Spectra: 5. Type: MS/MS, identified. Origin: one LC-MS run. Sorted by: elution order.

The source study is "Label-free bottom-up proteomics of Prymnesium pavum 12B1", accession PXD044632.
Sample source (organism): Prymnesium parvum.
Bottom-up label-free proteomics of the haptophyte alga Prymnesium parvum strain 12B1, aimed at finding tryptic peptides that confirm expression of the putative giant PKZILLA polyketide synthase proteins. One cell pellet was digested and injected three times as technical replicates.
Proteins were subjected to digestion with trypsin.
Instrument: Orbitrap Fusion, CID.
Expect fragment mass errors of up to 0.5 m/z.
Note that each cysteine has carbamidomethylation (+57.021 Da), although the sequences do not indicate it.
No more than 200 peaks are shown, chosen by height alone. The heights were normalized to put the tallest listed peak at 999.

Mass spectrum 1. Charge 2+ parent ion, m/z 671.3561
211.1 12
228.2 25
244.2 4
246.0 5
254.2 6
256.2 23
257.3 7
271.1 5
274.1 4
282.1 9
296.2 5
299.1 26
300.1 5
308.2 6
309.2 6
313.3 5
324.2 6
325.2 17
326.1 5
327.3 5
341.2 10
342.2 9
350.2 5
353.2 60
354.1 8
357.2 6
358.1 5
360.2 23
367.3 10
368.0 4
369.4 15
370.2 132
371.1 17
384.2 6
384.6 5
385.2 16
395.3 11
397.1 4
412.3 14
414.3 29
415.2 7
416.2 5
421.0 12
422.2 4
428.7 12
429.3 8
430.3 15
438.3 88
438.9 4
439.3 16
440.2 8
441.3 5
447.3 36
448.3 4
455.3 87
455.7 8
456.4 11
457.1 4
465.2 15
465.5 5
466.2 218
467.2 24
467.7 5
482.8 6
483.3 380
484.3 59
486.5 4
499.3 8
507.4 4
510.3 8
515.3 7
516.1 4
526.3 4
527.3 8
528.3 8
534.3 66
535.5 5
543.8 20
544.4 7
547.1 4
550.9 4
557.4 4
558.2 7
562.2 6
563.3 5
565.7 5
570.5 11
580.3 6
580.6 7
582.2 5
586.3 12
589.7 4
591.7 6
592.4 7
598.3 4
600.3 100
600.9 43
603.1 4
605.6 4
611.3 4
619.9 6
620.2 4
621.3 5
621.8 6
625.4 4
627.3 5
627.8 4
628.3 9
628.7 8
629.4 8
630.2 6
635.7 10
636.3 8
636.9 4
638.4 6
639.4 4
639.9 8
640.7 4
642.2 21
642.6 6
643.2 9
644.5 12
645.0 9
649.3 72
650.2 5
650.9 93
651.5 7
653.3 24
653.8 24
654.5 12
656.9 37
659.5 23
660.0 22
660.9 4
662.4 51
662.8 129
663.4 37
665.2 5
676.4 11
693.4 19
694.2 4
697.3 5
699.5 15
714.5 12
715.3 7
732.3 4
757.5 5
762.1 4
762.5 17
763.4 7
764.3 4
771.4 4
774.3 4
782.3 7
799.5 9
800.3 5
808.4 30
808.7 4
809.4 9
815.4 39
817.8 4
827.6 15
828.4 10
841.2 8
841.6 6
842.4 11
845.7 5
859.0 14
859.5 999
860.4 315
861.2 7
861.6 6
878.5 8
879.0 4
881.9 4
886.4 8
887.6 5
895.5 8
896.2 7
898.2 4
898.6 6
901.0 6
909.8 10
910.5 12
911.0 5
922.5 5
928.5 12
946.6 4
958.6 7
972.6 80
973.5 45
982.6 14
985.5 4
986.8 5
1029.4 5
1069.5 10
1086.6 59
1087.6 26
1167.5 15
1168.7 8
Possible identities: {"AALNLPLDSSGQR": "firm, 99%"}
Species: Prymnesium parvum
Fragment annotation: 859.5: y8, 483.3: b5, 860.4: y8 13C, 466.2: b5-NH3, 370.2: b4, 600.3: y11^2, 455.3: a5, 972.6: y9, 649.3: y6, 534.3: y5, 353.2: b4-NH3, 484.3: b5 13C, 1086.6: y10, 662.4: parent-H2O^2, 973.5: y9 13C, 447.3: y4, 808.4: b8, 1087.6: y10 13C, 228.2: a3, 467.2: b5-NH3 13C, 360.2: y3, 256.2: b3, 543.8: y10^2, 371.1: b4 13C, 354.1: b4-NH3 13C, 535.5: y5 13C, 650.2: y6 13C, 448.3: y4 13C

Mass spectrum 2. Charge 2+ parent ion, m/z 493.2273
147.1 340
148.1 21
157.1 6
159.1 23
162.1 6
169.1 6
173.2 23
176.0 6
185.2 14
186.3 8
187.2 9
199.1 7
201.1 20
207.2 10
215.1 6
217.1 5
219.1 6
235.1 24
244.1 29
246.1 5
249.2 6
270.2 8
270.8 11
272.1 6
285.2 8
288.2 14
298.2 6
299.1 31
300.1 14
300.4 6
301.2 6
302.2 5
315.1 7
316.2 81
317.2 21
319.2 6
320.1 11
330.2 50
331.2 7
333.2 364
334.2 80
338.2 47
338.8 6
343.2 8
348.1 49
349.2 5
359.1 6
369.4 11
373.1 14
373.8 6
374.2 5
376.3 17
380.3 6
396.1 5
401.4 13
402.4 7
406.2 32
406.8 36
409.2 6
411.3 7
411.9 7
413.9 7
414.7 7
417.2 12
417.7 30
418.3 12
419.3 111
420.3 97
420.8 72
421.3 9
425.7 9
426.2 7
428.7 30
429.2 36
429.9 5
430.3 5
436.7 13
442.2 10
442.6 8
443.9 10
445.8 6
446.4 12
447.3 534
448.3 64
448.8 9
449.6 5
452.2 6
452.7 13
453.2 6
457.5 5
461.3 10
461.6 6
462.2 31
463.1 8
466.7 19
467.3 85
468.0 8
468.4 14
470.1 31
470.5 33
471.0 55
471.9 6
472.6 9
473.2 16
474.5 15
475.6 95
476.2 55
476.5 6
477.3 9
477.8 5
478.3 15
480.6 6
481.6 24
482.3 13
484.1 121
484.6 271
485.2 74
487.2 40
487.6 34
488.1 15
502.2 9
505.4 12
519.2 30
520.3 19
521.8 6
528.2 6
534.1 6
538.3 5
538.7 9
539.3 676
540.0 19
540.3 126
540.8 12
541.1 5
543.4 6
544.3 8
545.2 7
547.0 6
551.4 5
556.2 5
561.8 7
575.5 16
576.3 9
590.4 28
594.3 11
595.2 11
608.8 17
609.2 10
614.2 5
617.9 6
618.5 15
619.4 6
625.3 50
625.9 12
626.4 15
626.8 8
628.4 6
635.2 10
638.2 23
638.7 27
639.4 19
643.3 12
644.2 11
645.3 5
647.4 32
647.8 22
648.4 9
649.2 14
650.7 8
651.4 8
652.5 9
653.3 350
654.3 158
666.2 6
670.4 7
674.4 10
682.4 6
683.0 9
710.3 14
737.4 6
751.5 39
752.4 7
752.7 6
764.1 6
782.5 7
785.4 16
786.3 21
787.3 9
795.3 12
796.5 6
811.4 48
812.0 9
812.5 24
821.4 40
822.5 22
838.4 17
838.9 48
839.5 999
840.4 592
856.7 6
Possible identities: {"SLHEWWQ": "good, 95%"}
Species: Prymnesium parvum
Fragment annotation: 839.5: b6, 840.4: b6 13C, 333.2: y2, 653.3: b5, 147.1: y1, 654.3: b5 13C, 484.1: parent-H2O^2, 467.3: b4, 316.2: y2-NH3, 811.4: a6, 338.2: b3, 821.4: b6-H2O, 519.2: y3, 173.2: a2, 159.1: imm W, 822.5: b6-H2O 13C, 201.1: b2

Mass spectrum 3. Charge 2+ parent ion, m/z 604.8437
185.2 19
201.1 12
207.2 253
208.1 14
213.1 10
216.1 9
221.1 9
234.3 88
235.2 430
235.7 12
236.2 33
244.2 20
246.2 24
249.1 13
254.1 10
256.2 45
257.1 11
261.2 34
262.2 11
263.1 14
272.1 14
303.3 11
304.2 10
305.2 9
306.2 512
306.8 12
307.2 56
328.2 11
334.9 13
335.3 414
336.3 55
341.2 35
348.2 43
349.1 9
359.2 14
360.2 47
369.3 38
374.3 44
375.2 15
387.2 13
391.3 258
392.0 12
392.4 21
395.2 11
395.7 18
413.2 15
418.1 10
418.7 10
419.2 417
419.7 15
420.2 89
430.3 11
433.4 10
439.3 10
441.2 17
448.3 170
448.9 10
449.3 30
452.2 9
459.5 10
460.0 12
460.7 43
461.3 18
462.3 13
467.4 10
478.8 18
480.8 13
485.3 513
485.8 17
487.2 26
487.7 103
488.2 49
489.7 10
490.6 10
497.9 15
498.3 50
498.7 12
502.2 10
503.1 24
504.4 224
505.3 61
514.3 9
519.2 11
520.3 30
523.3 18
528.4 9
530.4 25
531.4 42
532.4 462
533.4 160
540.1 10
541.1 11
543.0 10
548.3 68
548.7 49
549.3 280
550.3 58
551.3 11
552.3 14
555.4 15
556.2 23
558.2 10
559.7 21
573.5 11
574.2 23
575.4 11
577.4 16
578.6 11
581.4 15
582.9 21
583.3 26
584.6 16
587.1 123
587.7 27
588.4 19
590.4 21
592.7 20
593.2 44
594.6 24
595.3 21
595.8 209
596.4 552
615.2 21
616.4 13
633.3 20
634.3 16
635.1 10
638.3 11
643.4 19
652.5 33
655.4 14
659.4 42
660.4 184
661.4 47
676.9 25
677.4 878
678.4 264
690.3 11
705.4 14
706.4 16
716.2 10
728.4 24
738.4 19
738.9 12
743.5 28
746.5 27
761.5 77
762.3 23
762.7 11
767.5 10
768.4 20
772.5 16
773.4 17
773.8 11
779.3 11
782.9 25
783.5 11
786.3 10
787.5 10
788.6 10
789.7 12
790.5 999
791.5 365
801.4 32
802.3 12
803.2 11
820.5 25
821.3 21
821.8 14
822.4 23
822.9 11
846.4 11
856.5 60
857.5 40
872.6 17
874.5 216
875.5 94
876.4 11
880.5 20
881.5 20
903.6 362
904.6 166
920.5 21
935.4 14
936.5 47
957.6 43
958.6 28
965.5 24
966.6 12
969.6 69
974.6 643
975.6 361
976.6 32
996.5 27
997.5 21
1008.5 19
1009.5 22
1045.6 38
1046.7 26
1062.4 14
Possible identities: {"YAALIQTLTSK": "firm, 99%"}
Species: Prymnesium parvum
Fragment annotation: 790.5: y7, 677.4: y6, 974.6: y9, 306.2: b3, 532.4: b5, 235.2: b2, 419.2: b4, 335.3: y3, 791.5: y7 13C, 903.6: y8, 549.3: y5, 678.4: y6 13C, 391.3: a4, 207.2: a2, 504.4: a5, 874.5: b8, 595.8: parent-H2O^2, 660.4: b6, 448.3: y4, 904.6: y8 13C, 533.4: b5 13C, 487.7: y9^2, 875.5: b8 13C, 234.3: y2, 761.5: b7, 856.5: b8-H2O, 550.3: y5 13C, 661.4: b6 13C, 659.4: y6-H2O, 531.4: y5-H2O, 743.5: b7-H2O, 762.3: b7 13C

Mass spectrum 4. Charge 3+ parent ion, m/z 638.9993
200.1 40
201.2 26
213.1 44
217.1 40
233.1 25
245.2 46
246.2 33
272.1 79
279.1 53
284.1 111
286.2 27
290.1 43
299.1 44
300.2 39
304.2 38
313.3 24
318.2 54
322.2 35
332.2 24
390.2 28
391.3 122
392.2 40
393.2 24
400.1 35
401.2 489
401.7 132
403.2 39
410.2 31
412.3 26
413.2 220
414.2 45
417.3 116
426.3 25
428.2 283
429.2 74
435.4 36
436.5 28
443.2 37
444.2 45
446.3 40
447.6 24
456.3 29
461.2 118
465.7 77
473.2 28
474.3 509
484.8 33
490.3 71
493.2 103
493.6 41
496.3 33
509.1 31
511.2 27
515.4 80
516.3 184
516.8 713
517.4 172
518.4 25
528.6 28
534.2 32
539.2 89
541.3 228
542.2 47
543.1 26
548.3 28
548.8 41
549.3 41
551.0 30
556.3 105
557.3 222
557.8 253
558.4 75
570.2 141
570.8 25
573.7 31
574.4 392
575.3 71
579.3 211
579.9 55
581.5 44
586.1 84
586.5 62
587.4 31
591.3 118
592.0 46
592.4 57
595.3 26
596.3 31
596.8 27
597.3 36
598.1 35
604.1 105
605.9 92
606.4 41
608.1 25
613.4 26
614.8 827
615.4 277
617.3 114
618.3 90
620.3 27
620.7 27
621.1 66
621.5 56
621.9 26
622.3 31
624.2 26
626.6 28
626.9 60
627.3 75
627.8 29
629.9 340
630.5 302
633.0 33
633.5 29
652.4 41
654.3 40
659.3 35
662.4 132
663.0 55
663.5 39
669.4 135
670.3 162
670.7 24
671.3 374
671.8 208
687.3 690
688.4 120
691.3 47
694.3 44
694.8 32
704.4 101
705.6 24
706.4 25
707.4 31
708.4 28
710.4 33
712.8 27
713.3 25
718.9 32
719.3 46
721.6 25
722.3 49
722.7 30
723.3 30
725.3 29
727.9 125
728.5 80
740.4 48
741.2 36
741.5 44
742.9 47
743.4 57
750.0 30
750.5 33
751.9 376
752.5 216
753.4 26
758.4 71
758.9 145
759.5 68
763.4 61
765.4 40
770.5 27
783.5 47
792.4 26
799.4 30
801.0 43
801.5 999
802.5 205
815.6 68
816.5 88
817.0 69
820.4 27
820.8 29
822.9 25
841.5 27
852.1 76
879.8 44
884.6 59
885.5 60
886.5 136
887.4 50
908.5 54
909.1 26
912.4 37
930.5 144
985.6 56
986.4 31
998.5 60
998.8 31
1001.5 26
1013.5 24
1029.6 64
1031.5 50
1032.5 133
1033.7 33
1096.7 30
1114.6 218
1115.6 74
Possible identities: {"GSMNALIAQVEPSTVVNGK": "firm, 99%"}
Species: Prymnesium parvum
Fragment annotation: 801.5: y8, 614.8: y12^2, 687.3: b7, 401.2: y8^2, 574.4: b6, 671.3: y13^2, 557.8: b11^2, 557.3: b6-NH3, 1114.6: b11, 579.3: y11^2, 802.5: y8 13C, 516.3: y5, 930.5: y9, 886.5: b9, 669.4: b7-H2O, 727.9: y14^2, 688.4: b7 13C, 461.2: b5, 417.3: y4, 617.3: y6, 556.3: b6-H2O, 493.2: b10^2, 704.4: y7, 1115.6: b11 13C, 575.3: b6 13C, 758.4: b8, 1029.6: y10, 985.6: b10, 318.2: y3, 887.4: b9 13C, 390.2: b4

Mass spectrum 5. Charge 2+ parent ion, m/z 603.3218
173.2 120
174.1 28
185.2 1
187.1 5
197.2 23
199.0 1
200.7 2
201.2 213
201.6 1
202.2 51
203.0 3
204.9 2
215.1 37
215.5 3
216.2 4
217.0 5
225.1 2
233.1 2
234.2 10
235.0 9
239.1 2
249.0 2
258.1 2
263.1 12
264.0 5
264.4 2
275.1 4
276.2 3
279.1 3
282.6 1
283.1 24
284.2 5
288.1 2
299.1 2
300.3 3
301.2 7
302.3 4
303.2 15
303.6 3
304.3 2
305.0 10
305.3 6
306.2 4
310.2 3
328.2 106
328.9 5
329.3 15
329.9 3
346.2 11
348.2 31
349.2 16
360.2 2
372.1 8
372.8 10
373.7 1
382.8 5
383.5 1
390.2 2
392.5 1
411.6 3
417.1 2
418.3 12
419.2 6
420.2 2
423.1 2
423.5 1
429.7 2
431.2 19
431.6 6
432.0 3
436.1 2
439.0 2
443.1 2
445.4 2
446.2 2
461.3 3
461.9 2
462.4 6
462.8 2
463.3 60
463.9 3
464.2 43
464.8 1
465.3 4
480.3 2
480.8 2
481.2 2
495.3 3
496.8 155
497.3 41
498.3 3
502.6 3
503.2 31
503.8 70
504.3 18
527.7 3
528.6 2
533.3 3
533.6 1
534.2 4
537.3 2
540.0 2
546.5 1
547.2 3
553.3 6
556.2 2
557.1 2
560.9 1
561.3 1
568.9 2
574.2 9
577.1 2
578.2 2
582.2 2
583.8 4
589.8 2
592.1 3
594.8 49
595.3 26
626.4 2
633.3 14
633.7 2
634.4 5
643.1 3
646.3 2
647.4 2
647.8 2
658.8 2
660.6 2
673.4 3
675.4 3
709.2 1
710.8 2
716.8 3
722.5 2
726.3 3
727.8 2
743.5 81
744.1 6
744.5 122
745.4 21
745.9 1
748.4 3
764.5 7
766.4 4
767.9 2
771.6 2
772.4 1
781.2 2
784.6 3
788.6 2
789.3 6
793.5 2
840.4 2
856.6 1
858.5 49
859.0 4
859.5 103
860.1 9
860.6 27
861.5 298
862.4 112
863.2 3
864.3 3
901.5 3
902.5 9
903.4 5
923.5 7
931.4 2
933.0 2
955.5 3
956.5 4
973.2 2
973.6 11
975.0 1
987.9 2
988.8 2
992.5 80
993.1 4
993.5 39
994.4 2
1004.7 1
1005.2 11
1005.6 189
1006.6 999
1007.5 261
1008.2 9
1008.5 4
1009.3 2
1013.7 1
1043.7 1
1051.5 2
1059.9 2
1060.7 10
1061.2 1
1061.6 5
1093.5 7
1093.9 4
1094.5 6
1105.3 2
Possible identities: {"TVFDPLDLASK": "firm, 99%"}
Species: Prymnesium parvum
Fragment annotation: 201.2: b2, 1005.6: y9, 173.2: a2, 743.5: y7, 463.3: b4, 858.5: y8, 348.2: b3, 503.2: y9^2